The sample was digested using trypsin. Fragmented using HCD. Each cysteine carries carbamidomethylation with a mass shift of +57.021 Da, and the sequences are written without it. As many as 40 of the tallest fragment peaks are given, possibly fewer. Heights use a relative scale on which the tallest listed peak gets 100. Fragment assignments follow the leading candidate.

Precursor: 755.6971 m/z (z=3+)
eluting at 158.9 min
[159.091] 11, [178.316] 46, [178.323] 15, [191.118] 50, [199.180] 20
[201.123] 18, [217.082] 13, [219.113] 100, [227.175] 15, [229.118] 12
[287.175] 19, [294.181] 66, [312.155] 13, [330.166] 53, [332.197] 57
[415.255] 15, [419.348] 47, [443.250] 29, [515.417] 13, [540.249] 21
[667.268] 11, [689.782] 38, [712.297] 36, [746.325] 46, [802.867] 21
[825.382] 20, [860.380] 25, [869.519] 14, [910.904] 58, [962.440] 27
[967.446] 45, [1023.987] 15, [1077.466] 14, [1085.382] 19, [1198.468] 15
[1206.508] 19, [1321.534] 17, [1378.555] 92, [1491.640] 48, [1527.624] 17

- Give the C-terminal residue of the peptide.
  It is lysine (K).

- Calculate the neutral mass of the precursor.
  A neutral mass of 2264.069 Da follows from (m/z − 1.00728) × 3.

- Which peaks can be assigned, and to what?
  b2 at 219.113 | y12 at 1378.555 | y2 at 294.181 | y16++ at 910.904 | b3 at 332.197 | int(LTD) at 330.166 | a2 at 191.118 | y13 at 1491.640 | y13++ at 746.325 | y17++ at 967.446 | y12++ at 689.782 | y6 at 712.297 | int(ILTD) at 443.250 | y8 at 962.440 | y15++ at 860.380 | y4 at 540.249 | y14++ at 802.867 | int(IL-CO) at 199.180 | y7 at 825.382 | y10 at 1206.508 | int(DI-CO) at 201.123 | y11 at 1321.534 | y18++ at 1023.987 | int(IL) at 227.175 | b8-H2O at 869.519 | y9 at 1077.466 | int(LTD-H2O) at 312.155 | int(TD) at 217.082 | int(DI) at 229.118

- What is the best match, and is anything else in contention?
  FAILTDILGDEDHLGDMDFK, probability 0.99

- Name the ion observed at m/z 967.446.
  m/z 967.446 corresponds to y17++, i.e. the last 17 residues (LTDILGDEDHLGDMDFK), charge 2+.